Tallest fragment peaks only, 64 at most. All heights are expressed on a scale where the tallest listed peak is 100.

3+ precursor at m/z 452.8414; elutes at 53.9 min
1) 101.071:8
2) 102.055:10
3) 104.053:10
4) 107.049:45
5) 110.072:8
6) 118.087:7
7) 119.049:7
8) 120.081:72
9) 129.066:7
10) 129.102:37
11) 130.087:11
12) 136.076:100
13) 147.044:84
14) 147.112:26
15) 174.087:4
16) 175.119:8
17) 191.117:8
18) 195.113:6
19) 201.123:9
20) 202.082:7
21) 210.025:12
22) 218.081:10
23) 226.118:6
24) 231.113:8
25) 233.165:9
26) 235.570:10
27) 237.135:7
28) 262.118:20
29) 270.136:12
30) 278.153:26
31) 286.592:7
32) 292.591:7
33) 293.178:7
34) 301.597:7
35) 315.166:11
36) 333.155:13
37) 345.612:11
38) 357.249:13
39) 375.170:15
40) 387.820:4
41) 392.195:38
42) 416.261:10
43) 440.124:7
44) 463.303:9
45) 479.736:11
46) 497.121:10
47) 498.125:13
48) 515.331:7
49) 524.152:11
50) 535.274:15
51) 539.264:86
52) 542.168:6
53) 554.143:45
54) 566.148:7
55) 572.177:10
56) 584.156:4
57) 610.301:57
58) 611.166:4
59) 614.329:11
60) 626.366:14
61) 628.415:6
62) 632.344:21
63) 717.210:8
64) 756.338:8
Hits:
#1 NSLESYAFNMK and an iron(III) ion in place of three protons (+52.911 Da), position not fixed by the fragments: fairly high
Protein's organism: Homo sapiens
Peak labels:
m/z 136.076: immonium Y
m/z 539.264: y4
m/z 120.081: immonium F
m/z 610.301: y5
m/z 392.195: y3
m/z 129.102: y1-H2O
m/z 147.112: y1
m/z 278.153: y2
m/z 262.118: int FN
m/z 375.170: y3-NH3
m/z 333.155: int AFN
m/z 270.136: y4^2
m/z 130.087: y1-NH3
m/z 315.166: b3
m/z 104.053: immonium M
m/z 497.121: b4
m/z 201.123: int SL
m/z 756.338: y6-NH3
m/z 566.148: b5-H2O
m/z 202.082: b2
m/z 584.156: b5
m/z 174.087: a2

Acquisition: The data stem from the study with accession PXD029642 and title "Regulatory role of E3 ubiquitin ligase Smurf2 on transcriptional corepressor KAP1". The sample was sourced from Homo sapiens. Sample conditions: strain: HEK293T; material: cells; genotype: FLAG-KAP1 overexpression. The peptides result from digestion with trypsin. The spectra come from Q Exactive, and fragmentation was by HCD.